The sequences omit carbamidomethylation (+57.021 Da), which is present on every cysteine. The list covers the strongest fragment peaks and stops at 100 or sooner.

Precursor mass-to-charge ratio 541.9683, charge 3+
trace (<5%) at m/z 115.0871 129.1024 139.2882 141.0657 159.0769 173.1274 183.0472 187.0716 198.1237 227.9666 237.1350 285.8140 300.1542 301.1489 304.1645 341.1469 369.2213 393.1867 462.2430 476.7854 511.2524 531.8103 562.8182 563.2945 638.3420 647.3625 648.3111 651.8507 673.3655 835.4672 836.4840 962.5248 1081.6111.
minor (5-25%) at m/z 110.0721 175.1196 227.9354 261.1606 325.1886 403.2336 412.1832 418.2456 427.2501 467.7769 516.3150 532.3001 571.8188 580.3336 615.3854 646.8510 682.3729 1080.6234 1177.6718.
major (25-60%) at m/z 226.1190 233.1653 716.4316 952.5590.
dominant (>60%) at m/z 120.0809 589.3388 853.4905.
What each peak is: 175.1196 y1 +R, 304.1645 y2 +E, 403.2336 y3 +V, 516.3150 y4 +L, 615.3854 y5 +V, 716.4316 y6 +T, 853.4905 y7 +H, 427.2501 y7(2+), 952.5590 y8 +V, 476.7854 y8(2+), 1080.6234 y9 +Q, 1177.6718 y10 +P, 589.3388 y10(2+), 646.8510 y11(2+) +D, 682.3729 y12(2+) +A, 261.1606 b2 +FL, 418.2456 y7-18(2+), 467.7769 y8-18(2+), 531.8103 y9-18(2+), 532.3001 y9-17(2+), 580.3336 y10-18(2+), 638.3420 y11-17(2+), 673.3655 y12-18(2+), 233.1653 a2, 159.0769 internal AD-28, 187.0716 internal AD, 198.1237 internal PQ-28, 226.1190 internal PQ, 237.1350 internal VH, 300.1542 internal LAD, 325.1886 internal PQV, 341.1469 internal DPQ, 412.1832 internal ADPQ, 563.2945 internal PQVHT, 110.0721 immonium H, 120.0809 immonium F
Assignment: FLADPQVHTVLVER
Confidence: 99%
Mass error: +3.1 ppm
Share of listed intensity explained: 87%
Bonds covered: 12 of 13
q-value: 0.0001
Observed mass: 1622.883 Da

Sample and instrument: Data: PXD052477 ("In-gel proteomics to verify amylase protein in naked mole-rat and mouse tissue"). Species listed for the study: Mus musculus and Heterocephalus glaber. The study asks how naked mole-rat hearts handle glycogen under anoxia and whether amylase protein is present in naked mole-rat and mouse organs. Heart, liver and brain homogenates from both species were separated by SDS-PAGE, and bands in the expected amylase size ranges were excised and analysed by proteomics to verify amylase. Experimental condition: extract: in-gel tryptic digest. Enzymatic digestion was performed using trypsin. Recorded with HCD fragmentation (instrument: Orbitrap Exploris 480).